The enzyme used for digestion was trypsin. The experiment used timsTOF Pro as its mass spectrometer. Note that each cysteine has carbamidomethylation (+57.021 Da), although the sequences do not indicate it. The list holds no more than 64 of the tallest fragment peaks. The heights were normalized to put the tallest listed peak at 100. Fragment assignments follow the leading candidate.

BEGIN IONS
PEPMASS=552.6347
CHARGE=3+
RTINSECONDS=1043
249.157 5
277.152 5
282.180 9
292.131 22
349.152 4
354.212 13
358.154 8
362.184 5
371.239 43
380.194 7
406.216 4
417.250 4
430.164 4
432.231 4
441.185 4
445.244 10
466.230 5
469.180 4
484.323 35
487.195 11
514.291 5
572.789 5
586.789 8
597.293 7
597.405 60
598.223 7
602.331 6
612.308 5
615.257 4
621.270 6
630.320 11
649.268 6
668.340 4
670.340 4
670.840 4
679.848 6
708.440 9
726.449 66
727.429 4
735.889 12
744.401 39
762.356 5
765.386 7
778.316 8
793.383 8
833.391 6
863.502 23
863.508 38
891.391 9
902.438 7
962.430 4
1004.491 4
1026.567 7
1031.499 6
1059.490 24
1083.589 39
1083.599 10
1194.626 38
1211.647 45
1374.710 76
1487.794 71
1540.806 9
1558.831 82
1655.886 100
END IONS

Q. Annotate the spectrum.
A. 371.24: y3 +PVR; 484.32: y4 +I; 597.41: y5 +I; 726.45: y6 +E; 863.51: y7 +H; 1026.57: y8 +Y; 1083.60: y9 +G; 1211.65: y10 +Q; 1374.71: y11 +Y; 1487.79: y12 +L; 744.40: y12²⁺; 1558.83: y13 +A; 282.18: b3 +PAL; 445.24: b4 +Y; 630.32: b6 +QG; 793.38: b7 +Y; 1059.49: b9 +HE; 586.79: b10²⁺ +I; 354.21: y3-NH3; 708.44: y6-H2O; 1194.63: y10-NH3; 735.89: y12-NH3²⁺; 1540.81: y13-H2O; 612.31: b6-H2O; 417.25: a4; 602.33: a6; 765.39: a7; 1655.89: parent; 249.16: internal-LY-CO; 277.15: internal-LY; 362.18: internal-HEI-H2O; 380.19: internal-HEI; 487.20: internal-GYHE

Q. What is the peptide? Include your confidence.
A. PALYQGYHEIIPVR
Chance of being right: 0.99

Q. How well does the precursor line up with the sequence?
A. Theoretical m/z = 552.6350, thus error = -0.5 ppm.